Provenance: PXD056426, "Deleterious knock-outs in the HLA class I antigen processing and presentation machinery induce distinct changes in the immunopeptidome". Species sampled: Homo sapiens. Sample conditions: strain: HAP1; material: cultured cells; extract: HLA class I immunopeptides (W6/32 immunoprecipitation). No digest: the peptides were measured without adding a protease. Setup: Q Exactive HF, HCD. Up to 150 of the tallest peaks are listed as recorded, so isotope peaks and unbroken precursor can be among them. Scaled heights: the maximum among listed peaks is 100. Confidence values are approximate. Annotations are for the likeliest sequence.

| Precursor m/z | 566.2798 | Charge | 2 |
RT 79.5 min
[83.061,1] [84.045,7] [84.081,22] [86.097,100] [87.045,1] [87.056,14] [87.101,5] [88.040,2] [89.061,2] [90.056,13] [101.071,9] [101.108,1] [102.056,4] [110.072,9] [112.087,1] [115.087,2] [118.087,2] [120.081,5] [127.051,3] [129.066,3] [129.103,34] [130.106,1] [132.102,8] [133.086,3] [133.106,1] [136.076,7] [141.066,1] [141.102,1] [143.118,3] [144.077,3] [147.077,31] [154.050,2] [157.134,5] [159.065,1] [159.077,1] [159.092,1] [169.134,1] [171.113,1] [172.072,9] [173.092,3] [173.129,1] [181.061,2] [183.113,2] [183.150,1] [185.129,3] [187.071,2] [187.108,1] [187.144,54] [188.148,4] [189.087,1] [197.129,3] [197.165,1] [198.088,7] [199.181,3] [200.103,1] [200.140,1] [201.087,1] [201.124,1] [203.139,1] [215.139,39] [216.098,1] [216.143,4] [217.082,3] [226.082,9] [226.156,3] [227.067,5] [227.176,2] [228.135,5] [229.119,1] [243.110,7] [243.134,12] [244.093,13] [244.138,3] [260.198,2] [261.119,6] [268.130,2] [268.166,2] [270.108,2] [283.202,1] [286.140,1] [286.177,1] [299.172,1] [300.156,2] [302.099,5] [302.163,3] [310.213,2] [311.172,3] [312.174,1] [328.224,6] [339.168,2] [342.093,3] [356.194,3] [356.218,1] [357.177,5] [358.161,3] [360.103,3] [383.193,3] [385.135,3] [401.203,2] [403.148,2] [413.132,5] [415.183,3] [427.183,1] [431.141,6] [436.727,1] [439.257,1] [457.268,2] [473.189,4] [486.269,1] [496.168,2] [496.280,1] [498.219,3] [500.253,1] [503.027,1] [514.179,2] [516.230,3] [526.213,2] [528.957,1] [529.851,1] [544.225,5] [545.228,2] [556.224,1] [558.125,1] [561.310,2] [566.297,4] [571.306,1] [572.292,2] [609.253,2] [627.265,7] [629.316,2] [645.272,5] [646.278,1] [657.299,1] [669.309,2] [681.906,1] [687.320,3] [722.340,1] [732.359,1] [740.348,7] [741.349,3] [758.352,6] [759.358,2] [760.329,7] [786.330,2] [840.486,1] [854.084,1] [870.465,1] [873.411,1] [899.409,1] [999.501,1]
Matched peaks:
90.056	y1
147.077	y2
261.119	y3
215.139	b2
328.224	b3
457.268	b4
572.292	b5
687.320	b6
758.352	b7
129.066	y2-H2O
243.110	y3-H2O
244.093	y3-NH3
356.194	y4-H2O
357.177	y4-NH3
786.330	y8-H2O
899.409	y9-H2O
197.129	b2-H2O
310.213	b3-H2O
439.257	b4-H2O
669.309	b6-H2O
740.348	b7-H2O
187.144	a2
144.077	internal NG-CO
157.134	internal AL-CO
159.077	internal DA-CO
172.072	internal NG
185.129	internal AL
187.071	internal DA
199.181	internal LI-CO
200.140	internal LN-CO
227.176	internal LI
228.135	internal LN
243.134	internal IE
299.172	internal ALN
300.156	internal DAL
302.099	internal DDA
342.093	internal EDD-H2O
356.218	internal LIE
358.161	internal IED
360.103	internal EDD
415.183	internal DDAL
431.141	internal EDDA
473.189	internal IEDD
84.045	immonium E-H2O
86.097	immonium L/I
87.056	immonium N
88.040	immonium D
102.056	immonium E
87.101	immonium L/I isotope
188.148	a2 isotope
216.143	b2 isotope
244.138	internal IE isotope
741.349	b7-H2O isotope
759.358	b7 isotope
Candidate: TLIEDDALNGA (0.90)
Precursor mass error: -0.4 ppm; Share of listed intensity explained: 62%; Bond coverage: 9 of 10; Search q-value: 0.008; Source protein: 15-hydroxyprostaglandin dehydrogenase [NAD(+)] (HPGD, P15428); Location: 231-241; Species: Homo sapiens; Precursor neutral mass: 1130.545 Da